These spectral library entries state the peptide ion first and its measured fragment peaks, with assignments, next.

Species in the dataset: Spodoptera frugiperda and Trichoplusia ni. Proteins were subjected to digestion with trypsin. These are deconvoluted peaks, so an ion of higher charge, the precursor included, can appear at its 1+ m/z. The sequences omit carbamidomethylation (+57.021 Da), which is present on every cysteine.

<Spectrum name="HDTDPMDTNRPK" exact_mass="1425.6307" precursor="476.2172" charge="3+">
<mz>110.072 115.087 129.102 130.087 136.076 138.066 147.113 153.102 156.077 175.119 181.109 189.087 193.097 199.072 201.106 217.082 226.155 235.119 239.114 244.166 253.093 254.125 266.162 267.109 271.152 284.171 292.104 341.219 344.127 354.141 372.197 377.155 395.167 400.269 451.157 469.168 487.226 497.285 514.311 538.226 548.208 566.220 598.333 602.291 615.358 617.315 645.310 655.352 662.337 675.333 695.343 712.374 713.361 730.384 766.386 773.367 812.283 830.389 861.424 940.462 944.434 958.482 1015.501 1126.546</mz>
<relInt>1.00 0.02 0.19 0.08 0.06 0.03 0.10 0.06 0.04 0.05 0.03 0.03 0.05 0.03 0.07 0.03 0.04 0.02 0.04 0.09 0.29 0.03 0.04 0.05 0.02 0.04 0.03 0.03 0.06 0.06 0.07 0.04 0.03 0.03 0.15 0.88 0.06 0.04 0.12 0.02 0.03 0.34 0.05 0.09 0.36 0.05 0.05 0.03 0.02 0.03 0.02 0.06 0.09 0.54 0.03 0.03 0.03 0.03 0.12 0.04 0.06 0.16 0.08 0.03</relInt>
<ann>"H immonium" "" "y_1-H2O" "y_1-NH3" "" "" "y_1" "" "" "" "" "int DT-CO" "" "int DT-H2O" "" "int DT" "y_2-H2O" "" "" "y_2" "b_2" "" "" "" "int NR" "" "" "" "int DPM" "b_3" "int TNR" "" "" "y_3" "b_4-H2O" "b_4" "int DTNR" "y_4-NH3" "y_4" "a_5" "b_5-H2O" "b_5" "y_5-NH3" "" "y_5" "" "" "" "" "" "" "y_6-H2O" "y_6-NH3" "y_6" "" "" "b_7" "" "y_7" "y_8-H2O" "" "y_8" "" ""</ann>
</Spectrum>
Match confidence: 99%

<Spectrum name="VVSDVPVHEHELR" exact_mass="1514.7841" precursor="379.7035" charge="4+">
<mz>110.072 115.051 129.102 131.081 131.118 136.076 147.113 157.061 157.133 158.092 159.113 166.061 169.134 171.149 175.071 175.119 182.129 183.113 185.128 187.108 197.128 199.144 200.139 203.066 210.124 225.123 228.134 229.130 237.134 239.114 242.150 246.156 249.099 257.159 267.109 274.187 288.203 302.134 324.191 334.187 345.224 387.271 394.173 416.261 463.231 498.301 516.314 529.346 554.304 626.362 627.346 628.330 644.373 665.332 683.346 729.333 738.464 785.372 801.397 820.406 919.473 929.459 1016.527 1115.596</mz>
<relInt>0.30 0.04 0.05 0.03 0.13 0.03 0.03 0.13 0.04 0.05 0.05 0.03 0.21 0.44 0.09 0.35 0.26 0.16 0.04 0.10 0.08 0.11 0.14 0.17 0.14 0.06 0.03 0.05 0.05 0.03 0.08 0.09 0.04 0.03 0.11 0.05 0.24 0.05 0.06 0.05 0.16 0.10 0.03 0.42 0.03 0.04 0.47 0.51 0.25 0.16 0.13 0.03 0.34 0.03 0.31 0.04 0.26 0.03 0.04 1.00 0.22 0.10 0.78 0.09</relInt>
<ann>"H immonium" "" "" "" "" "" "" "" "" "y_1-NH3" "int VS-CO" "" "int VP-CO" "a_2" "int SD-CO" "y_1" "" "" "" "int VS" "int VP" "b_2" "" "int SD" "" "" "" "" "int VH" "int HE-CO" "" "" "int HE-H2O" "" "int HE" "" "y_2" "int VSD" "" "int PVH" "" "" "" "" "int PVHE" "" "" "" "y_4" "" "" "" "" "y_5-H2O" "y_5" "int PVHEHE" "" "" "" "y_6" "y_7" "" "y_8" "y_9"</ann>
</Spectrum>
Match confidence: 99%

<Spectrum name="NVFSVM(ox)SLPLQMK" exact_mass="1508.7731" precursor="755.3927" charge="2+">
<mz>110.072 120.081 127.087 129.102 130.086 133.043 136.076 141.102 147.113 166.086 169.097 175.119 183.113 183.149 186.124 187.144 199.180 200.139 201.123 207.113 211.144 214.119 215.139 228.135 229.118 233.095 235.075 235.109 243.133 244.093 261.090 278.154 300.155 302.150 316.166 332.127 334.142 339.203 343.159 357.179 361.187 373.149 386.214 388.203 389.185 406.212 430.208 470.244 489.268 511.228 529.275 585.342 599.328 616.348 640.314 701.353 729.433 816.468 899.498 963.496 998.578 1085.601 1149.606 1232.666</mz>
<relInt>0.16 0.63 0.08 0.18 0.10 0.06 0.19 0.15 0.16 0.04 0.16 0.24 0.10 0.06 1.00 0.09 0.04 0.05 0.15 0.06 0.07 0.52 0.05 0.06 0.10 0.05 0.04 0.08 0.05 0.08 0.10 0.09 0.05 0.05 0.10 0.07 0.06 0.33 0.11 0.05 0.17 0.08 0.19 0.08 0.11 0.10 0.08 0.08 0.04 0.06 0.05 0.05 0.04 0.83 0.05 0.05 0.08 0.16 0.15 0.13 0.04 0.10 0.08 0.07</relInt>
<ann>"" "F immonium" "" "y_1-H2O" "y_1-NH3" "" "" "" "y_1" "" "" "" "int SL-H2O" "int LP-CO" "a_2" "" "" "" "int SL" "int FS-CO" "int LP" "b_2" "" "" "" "" "int M(ox)S" "int FS" "" "" "" "y_2" "" "" "" "" "int SVM(ox)" "int PLQ" "" "" "b_3" "" "" "y_3-H2O" "y_3-NH3" "y_3" "b_4-H2O" "int PLQM" "" "" "b_5-H2O" "" "y_5-NH3" "y_5" "" "" "y_6" "y_7" "y_8-CH4SO" "y_8" "y_9-CH4SO" "y_10-CH4SO" "y_10" "y_11-CH4SO"</ann>
</Spectrum>
Match confidence: 99%

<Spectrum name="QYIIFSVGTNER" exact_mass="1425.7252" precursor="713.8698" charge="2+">
<mz>110.072 120.081 129.066 129.102 130.087 132.077 133.043 136.076 143.118 147.113 157.134 158.092 169.134 171.113 171.149 173.128 174.055 175.119 183.055 185.129 187.108 187.144 197.128 199.144 199.181 201.123 215.139 216.098 219.113 227.101 227.176 229.117 233.165 235.107 240.098 246.124 247.107 249.160 258.144 261.158 263.103 264.134 274.120 292.130 333.119 360.192 387.205 388.186 405.214 443.235 473.273 476.271 576.273 629.833 634.355 675.344 762.374 843.475 891.423 909.442 969.497 1022.528 1135.610 1557.808</mz>
<relInt>0.32 0.54 0.09 0.36 0.17 0.06 0.12 0.34 0.07 0.29 0.08 0.09 0.07 0.06 0.06 0.07 0.14 0.38 0.07 0.09 0.14 0.18 0.07 0.08 0.12 0.14 0.15 0.11 0.07 0.06 0.06 0.06 0.08 0.19 0.07 0.39 0.30 0.08 0.10 0.09 0.15 0.60 0.51 0.49 0.07 0.09 0.23 0.22 0.36 0.06 0.06 0.10 0.31 0.09 0.08 0.18 0.63 0.10 0.11 1.00 0.08 0.69 0.53 0.08</relInt>
<ann>"" "F immonium" "" "" "" "" "" "Y immonium" "" "" "" "y_1-NH3" "" "" "" "" "" "y_1" "" "" "int SV" "" "" "" "int II-CO" "" "" "int TN" "" "" "int II" "" "int IF-CO" "int FS" "" "" "" "" "int VGT" "int IF" "" "a_2" "b_2-H2O" "b_2" "" "" "b_3-H2O" "b_3-NH3" "b_3" "" "" "" "y_5" "" "" "y_6" "y_7" "" "" "y_8" "" "y_9" "y_10" ""</ann>
</Spectrum>
Match confidence: 99%